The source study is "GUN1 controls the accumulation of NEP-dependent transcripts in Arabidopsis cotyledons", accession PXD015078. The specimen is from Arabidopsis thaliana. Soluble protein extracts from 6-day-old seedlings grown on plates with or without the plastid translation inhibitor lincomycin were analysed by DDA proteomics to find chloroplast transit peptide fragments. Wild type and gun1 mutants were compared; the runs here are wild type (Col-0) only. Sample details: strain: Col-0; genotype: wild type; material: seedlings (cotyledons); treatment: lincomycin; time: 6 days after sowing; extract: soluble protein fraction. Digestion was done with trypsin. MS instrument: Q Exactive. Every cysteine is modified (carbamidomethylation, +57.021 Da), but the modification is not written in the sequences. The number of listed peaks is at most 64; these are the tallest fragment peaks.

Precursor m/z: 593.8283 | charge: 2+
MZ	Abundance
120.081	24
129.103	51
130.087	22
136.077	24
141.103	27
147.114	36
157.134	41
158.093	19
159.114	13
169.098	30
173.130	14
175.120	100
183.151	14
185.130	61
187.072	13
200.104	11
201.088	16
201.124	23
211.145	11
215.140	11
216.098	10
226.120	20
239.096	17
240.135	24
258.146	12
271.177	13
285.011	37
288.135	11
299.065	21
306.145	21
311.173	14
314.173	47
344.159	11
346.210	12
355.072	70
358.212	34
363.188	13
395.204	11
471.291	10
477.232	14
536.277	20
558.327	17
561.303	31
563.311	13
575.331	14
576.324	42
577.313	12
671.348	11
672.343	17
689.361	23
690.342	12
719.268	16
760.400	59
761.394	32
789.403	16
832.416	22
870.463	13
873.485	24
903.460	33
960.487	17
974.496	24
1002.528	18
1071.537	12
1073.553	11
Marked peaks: b2 (185.130) | y7 (760.400) | y1-H2O (129.103) | b3 (314.173) | a2 (157.134) | y1 (147.114) | y5 (561.303) | y8 (873.485) | y6 (689.361) | y1-NH3 (130.087) | y9 (1002.528) | y3 (346.210) | y2-NH3 (258.146) | int(QSQ) (344.159) | y6-H2O (671.348)
Possible peptides:
1. LAELAQSQAQK - almost certain
Bonds covered: 7 of 10
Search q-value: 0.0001
Measured neutral mass: 1185.642 Da
Order not fixed by the main ion series: L1-A2, S7-Q8, A9-Q10